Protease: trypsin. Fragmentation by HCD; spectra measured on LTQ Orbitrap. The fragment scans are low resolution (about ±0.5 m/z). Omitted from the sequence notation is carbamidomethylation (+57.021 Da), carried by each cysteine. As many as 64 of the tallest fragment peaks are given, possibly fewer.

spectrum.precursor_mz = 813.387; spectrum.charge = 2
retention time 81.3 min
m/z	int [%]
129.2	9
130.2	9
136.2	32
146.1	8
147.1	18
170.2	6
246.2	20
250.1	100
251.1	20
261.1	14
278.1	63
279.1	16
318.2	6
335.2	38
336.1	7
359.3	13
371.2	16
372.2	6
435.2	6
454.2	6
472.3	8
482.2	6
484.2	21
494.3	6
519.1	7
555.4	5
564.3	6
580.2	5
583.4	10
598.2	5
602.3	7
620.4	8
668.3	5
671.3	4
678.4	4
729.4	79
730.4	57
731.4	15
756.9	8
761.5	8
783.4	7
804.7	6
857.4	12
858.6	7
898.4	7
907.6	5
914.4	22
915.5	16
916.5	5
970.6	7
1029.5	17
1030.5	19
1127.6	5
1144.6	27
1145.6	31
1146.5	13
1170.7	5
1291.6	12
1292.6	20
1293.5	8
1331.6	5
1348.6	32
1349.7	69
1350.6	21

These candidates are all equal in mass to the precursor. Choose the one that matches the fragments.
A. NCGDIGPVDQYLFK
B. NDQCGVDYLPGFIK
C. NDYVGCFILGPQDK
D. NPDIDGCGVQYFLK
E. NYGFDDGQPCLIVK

Final answer: E, NYGFDDGQPCLIVK. b and y ions with a match: 1 for A, 1 for B, 1 for C, 2 for D and 14 for E.

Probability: 99%
Peak annotations:
250.1 → a2
729.4 → y6
278.1 → b2
335.2 → b3
1348.6 → y12
136.2 → imm(Y)
1144.6 → y10
914.4 → y8
246.2 → y2
147.1 → y1
1029.5 → y9
915.5 → y8+i
261.1 → b2-NH3
359.3 → y3
1291.6 → y11
857.4 → y7
129.2 → y1-H2O
472.3 → y4
318.2 → b3-NH3
454.2 → a4
482.2 → b4
580.2 → b5-NH3
1127.6 → y10-NH3
1331.6 → y12-NH3